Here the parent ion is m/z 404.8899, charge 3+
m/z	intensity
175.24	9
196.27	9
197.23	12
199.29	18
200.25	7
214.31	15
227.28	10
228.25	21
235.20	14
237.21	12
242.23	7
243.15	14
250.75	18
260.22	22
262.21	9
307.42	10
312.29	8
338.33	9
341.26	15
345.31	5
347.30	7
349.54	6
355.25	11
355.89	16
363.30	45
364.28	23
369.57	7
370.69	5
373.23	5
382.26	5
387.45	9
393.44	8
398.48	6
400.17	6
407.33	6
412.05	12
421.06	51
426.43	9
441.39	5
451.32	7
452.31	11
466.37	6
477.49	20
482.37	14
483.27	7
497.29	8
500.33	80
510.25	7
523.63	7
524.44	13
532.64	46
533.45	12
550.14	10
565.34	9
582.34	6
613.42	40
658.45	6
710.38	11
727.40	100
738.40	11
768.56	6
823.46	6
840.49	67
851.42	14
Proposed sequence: MQILNIHTSR - 0.99
Modified residues: none | Formula: C51H89N17O15S | Calculated monoisotopic mass: 1211.6445 Da | Cleavages seen: 8 of 9 | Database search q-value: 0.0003 | Species: Pogona vitticeps | Observed mass: 1211.648 Da
Annotation: y6 (727.40), y4 (500.33), y7 (840.49), y7++ (421.06), y3 (363.30), y5 (613.42), b2 (260.22), y8++ (477.49), y4++ (250.75), b2-NH3 or y6+++ (243.15), b3-H2O or y6-H2O++ (355.25), y6-NH3 (710.38), y5++ (307.42), y1 (175.24), y2 (262.21), b2-H2O (242.23), y7-NH3 (823.46), b5-H2O (582.34), b3 (373.23)

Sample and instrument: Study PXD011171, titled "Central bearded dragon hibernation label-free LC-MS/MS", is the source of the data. Derived from Pogona vitticeps. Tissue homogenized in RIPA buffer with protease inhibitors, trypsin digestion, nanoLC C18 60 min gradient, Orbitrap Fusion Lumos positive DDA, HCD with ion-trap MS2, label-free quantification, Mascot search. Proteolysis: trypsin. Acquisition instrument: Orbitrap Fusion Lumos. Expect fragment mass errors of up to 0.5 m/z.